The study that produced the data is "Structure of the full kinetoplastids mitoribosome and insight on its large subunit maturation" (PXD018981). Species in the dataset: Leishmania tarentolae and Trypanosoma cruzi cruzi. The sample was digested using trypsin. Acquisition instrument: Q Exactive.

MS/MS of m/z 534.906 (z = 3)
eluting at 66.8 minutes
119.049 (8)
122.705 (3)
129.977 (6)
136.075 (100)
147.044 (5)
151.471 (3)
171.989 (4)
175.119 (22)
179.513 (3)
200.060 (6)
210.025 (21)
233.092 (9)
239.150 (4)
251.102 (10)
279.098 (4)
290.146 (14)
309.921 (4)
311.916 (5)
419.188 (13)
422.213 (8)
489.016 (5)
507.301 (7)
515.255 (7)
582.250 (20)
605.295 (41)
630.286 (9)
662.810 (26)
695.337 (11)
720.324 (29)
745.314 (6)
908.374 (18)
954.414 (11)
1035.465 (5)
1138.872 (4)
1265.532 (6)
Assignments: 175.12 y1, 290.15 y2, 419.19 y3, 582.25 y4, 695.34 y5, 954.41 y8, 605.30 y10++, 662.81 y11++, 720.32 y12++, 279.10 b2, 908.37 b8, 251.10 a2, 136.08 Y immonium
Proposed peptide: YDDVRSGDIYEDR
Confidence: 0.99
Other possibilities: none
Mods: none
Calculated monoisotopic mass: 1601.6958 Da
Share of listed intensity explained: 70%
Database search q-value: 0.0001
Neutral mass: 1601.696 Da
Residues the ladder does not order: V4-R5, S6-D8